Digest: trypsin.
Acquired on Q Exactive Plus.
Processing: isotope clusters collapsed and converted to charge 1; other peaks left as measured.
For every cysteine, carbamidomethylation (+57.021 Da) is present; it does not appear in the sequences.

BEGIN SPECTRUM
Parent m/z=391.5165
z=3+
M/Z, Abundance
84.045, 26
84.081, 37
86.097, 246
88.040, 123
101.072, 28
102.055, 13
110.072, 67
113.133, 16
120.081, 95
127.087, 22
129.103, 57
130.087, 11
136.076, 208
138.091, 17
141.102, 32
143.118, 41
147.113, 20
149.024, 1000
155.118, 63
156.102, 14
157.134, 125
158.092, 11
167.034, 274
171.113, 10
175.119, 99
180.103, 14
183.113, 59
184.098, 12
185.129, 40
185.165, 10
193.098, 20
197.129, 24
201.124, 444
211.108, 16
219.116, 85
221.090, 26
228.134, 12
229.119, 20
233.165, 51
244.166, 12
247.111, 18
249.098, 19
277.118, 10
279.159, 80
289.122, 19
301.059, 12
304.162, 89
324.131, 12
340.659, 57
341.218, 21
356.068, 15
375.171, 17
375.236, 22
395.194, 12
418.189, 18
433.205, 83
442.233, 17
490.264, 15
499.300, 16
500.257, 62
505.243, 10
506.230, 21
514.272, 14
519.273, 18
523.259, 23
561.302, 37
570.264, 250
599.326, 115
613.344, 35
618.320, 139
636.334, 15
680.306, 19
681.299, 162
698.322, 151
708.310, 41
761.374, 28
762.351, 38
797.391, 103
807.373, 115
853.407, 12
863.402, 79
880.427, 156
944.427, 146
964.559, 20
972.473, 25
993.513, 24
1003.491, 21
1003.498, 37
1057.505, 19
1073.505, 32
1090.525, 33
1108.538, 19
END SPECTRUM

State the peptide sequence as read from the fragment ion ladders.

From precursor m/z 391.5165 and charge 3+, the neutral mass comes to 1171.528 Da.

y series, read from the C-terminus, beginning at water plus a proton (19.018):
y1 175.119: +156.101 = R
y2 304.162: +129.043 = E
y3 433.205: +129.043 = E
y4 570.264: +137.059 = H
y5 698.322: +128.058 = Q
y6 797.391: +99.069 = V
y7 944.427: +147.036 = M(+15.99)
y8 1057.505: +113.078 = L/I
Taking the last y ion from MH+ leaves 115.03 = D

The matched sequence, DLM[+15.9949]VQHEER, has a theoretical mass of 1171.529 Da. Note that the steps do not separate L from I.

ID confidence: 0.99
Marked peaks: [(201.124, "a2+"), (570.264, "y4+"), (86.097, "imm(L/I)"), (681.299, "y5-NH3+"), (880.427, "y7-CH4SO+"), (698.322, "y5+"), (944.427, "y7+"), (88.040, "a1+"), (797.391, "y6+"), (175.119, "y1+"), (304.162, "y2+"), (433.205, "y3+"), (110.072, "imm(H)"), (340.659, "y5-H2O++"), (101.072, "imm(Q)"), (84.045, "imm(E-H2O)"), (993.513, "y8-CH4SO+"), (229.119, "b2+"), (680.306, "y5-H2O+"), (1057.505, "y8+"), (375.171, "internal M[+15.9949]VQ"), (211.108, "b2-H2O+"), (102.055, "imm(E)"), (158.092, "y1-NH3+")]